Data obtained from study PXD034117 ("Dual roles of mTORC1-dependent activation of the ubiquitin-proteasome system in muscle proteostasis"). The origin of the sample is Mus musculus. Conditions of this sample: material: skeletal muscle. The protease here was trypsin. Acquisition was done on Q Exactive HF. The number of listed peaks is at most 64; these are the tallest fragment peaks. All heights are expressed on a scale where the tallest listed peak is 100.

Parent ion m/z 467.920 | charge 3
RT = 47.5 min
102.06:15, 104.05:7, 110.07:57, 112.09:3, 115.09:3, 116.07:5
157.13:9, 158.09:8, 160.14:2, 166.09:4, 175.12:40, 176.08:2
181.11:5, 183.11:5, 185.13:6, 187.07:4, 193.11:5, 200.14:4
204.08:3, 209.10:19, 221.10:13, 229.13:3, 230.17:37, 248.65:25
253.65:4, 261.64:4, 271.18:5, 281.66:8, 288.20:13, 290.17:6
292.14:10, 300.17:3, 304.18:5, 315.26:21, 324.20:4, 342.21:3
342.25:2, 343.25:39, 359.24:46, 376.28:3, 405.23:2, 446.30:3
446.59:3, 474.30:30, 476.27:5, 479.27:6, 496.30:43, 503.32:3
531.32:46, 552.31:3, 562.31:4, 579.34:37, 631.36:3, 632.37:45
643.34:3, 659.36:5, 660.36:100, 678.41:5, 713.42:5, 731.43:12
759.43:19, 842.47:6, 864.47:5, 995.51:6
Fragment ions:
- y1 +R, 175.12
- y2 +L, 288.20
- y3 +A, 359.24
- y4 +H, 496.30
- y4²⁺, 248.65
- y5 +M(ox), 643.34
- b1 +(tmt)-I, 343.25
- b2 +M, 474.30
- b3 +G, 531.32
- b4 +E, 660.36
- b5 +V, 759.43
- y1-NH3, 158.09
- y2-NH3, 271.18
- y3-NH3, 342.21
- y4-NH3, 479.27
- y5-CH4SO, 579.34
- y6-CH4SO, 678.41
- y8-CH4SO, 864.47
- y9-CH4SO, 995.51
- b6-CH4SO, 842.47
- a1, 315.26
- a2, 446.30
- a3, 503.32
- a4, 632.37
- a5, 731.43
- precursor-CH4SO³⁺, 446.59
- internal AL-CO, 157.13
- internal HA-CO, 181.11
- internal AL, 185.13
- internal GE, 187.07
- internal HA, 209.10
- imm. E, 102.06
- imm. M, 104.05
- imm. H, 110.07
- imm. R-NH3, 112.09
- whole tag, 230.17
Suggested sequence: (tmt)-IMGEVM(ox)HALR [0.90]
Modified residues: a TMT 6/10/11-plex tag on the N-terminus and oxidation on M6 | Chemical formula: C57[13C]4H105N16[15N]O16S2 | Calculated mass: 1400.7471 Da | Cleavages seen: 9 of 9 | Source protein: LIM domain-binding protein 3 (Ldb3, Q9JKS4) | Position in protein: 613-622 | Organism: Mus musculus | Neutral mass: 1400.738 Da | Order not fixed by the main ion series: none